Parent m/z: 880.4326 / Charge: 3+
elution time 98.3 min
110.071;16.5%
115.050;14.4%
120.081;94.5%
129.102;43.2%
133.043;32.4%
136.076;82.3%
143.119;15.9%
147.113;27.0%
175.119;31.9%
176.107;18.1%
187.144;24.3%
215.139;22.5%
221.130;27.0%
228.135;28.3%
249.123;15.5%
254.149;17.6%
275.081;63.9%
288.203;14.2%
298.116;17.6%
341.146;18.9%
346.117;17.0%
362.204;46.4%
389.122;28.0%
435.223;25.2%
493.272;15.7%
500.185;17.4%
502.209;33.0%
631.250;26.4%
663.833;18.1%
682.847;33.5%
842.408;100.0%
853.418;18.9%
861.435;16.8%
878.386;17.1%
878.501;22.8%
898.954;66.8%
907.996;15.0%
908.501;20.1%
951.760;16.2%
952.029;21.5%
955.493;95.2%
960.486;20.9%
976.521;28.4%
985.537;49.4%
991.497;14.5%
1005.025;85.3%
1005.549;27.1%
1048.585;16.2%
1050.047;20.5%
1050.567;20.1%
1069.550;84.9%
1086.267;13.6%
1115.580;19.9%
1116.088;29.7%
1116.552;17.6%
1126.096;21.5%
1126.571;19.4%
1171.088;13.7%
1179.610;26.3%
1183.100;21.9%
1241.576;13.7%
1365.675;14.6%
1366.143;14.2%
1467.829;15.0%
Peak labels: y1 at 147.11; y3 at 362.20; y12(2+) at 682.85; y15(2+) at 842.41; y16(2+) at 898.95; y17(2+) at 955.49; y18(2+) at 1005.03; y19(2+) at 1069.55; y20(2+) at 1126.10; b1 at 115.05; b2 at 275.08; b3 at 389.12; b4 at 502.21; b5 at 631.25; y1-H2O at 129.10; int. NL at 228.14; immonium F at 120.08; immonium C(cam) at 133.04
Putative IDs:
#1 [Carbamyl]-AC[Carbamidomethyl]NLEVILGFDGSRDQNVFVSQK | 75%

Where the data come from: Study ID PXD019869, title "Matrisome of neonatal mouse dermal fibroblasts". The sample was prepared from Mus musculus. Conditions of this sample: material: extracellular matrix deposited by neonatal dermal fibroblasts; genotype: wild type; extract: decellularized matrix, urea solubilized, deglycosylated, Lys-C/trypsin digest. enzyme=trypsin. The spectra were recorded on LTQ Orbitrap Velos.